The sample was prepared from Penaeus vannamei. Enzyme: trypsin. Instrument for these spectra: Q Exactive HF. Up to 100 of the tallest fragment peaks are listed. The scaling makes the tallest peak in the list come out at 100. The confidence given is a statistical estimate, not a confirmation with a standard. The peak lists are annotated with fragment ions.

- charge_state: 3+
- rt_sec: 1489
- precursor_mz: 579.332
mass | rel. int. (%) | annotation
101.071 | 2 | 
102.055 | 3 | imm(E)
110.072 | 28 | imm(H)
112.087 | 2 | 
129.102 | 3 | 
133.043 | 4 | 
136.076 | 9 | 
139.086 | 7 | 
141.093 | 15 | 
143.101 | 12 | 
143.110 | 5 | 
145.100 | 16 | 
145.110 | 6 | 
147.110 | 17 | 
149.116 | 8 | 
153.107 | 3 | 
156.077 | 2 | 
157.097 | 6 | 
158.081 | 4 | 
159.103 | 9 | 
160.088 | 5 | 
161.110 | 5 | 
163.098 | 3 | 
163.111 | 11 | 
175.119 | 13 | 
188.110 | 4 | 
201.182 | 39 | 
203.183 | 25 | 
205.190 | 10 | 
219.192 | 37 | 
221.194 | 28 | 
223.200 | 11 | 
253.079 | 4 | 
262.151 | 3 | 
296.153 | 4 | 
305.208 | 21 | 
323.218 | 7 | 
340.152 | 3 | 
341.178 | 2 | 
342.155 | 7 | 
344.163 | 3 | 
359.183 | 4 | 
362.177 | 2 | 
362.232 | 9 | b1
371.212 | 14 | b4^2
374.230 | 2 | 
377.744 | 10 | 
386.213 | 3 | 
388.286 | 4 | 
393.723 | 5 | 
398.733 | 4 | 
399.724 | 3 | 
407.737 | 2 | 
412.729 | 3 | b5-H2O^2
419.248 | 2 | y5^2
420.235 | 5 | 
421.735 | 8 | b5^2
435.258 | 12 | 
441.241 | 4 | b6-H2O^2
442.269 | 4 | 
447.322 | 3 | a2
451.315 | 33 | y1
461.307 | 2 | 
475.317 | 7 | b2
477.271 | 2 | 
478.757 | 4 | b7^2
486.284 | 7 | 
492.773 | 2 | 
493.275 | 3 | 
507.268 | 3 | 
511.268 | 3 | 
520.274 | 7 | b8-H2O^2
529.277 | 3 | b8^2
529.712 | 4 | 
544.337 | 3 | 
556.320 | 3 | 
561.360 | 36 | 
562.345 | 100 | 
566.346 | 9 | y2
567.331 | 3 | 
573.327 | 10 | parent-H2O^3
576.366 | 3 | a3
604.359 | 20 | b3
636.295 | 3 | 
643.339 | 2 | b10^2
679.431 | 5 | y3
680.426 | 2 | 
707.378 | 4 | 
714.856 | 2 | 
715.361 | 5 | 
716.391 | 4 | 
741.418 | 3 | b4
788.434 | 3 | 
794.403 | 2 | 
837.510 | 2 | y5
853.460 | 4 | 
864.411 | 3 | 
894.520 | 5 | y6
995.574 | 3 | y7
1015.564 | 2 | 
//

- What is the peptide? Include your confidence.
  (itraq8)-GLEHTGGTLDK(itraq8)
Match confidence: 99%

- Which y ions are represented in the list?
  y1, y2, y3, y5, y6 and y7.

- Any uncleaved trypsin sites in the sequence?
  The peptide contains none.